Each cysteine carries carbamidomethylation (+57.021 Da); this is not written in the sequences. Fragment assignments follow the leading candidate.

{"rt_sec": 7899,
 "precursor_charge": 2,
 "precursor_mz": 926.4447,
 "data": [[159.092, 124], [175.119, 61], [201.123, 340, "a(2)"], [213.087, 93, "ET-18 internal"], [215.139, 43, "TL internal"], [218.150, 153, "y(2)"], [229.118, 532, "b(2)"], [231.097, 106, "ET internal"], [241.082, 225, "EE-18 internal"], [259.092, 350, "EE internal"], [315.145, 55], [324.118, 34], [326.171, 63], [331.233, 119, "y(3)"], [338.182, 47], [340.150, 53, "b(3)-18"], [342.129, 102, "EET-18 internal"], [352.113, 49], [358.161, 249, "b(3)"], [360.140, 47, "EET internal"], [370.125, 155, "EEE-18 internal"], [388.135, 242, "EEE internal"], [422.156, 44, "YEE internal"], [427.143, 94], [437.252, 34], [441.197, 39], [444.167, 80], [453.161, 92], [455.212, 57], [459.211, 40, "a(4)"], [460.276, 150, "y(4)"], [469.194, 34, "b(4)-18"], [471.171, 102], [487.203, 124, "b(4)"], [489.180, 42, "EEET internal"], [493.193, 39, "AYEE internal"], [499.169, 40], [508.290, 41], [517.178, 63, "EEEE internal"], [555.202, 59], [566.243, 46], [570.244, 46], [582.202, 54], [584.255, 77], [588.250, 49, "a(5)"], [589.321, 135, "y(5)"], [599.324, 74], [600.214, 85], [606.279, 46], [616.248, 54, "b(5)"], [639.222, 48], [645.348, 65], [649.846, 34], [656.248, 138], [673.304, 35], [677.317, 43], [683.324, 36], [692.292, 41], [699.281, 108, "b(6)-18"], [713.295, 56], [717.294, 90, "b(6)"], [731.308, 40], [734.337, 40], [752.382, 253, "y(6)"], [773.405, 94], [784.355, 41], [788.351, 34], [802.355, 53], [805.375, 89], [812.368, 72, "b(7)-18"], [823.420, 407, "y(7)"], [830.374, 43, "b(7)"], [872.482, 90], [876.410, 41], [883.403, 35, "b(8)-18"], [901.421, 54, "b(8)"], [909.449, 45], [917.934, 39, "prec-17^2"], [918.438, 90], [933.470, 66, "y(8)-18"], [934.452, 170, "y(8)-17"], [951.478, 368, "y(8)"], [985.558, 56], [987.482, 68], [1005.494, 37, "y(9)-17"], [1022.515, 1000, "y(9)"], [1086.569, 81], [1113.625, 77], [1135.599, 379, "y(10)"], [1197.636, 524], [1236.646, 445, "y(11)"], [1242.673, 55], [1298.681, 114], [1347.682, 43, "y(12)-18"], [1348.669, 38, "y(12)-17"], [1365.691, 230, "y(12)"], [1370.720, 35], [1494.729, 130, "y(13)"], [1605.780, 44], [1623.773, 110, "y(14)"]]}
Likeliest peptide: VEEEETLAQAYEELAK
Chance of being right: 99%
Modifications: none
Molecular formula: C80H126N18O32
Calculated monoisotopic mass: 1850.8786 Da
Mass error: -2.0 ppm
Bonds covered: 13 of 15
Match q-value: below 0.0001
Neutral mass: 1850.875 Da

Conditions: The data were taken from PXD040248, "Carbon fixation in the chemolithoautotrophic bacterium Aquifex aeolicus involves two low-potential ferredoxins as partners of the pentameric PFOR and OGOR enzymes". Source species: Aquifex aeolicus. The sample: strain: VF5; material: cells; medium: SME mineral medium with thiosulfate under H2/CO2; time: late exponential phase; extract: total protein extract (5% SDS), S-Trap digestion. The peptides result from digestion with trypsin. Run on Q Exactive, fragmented with HCD.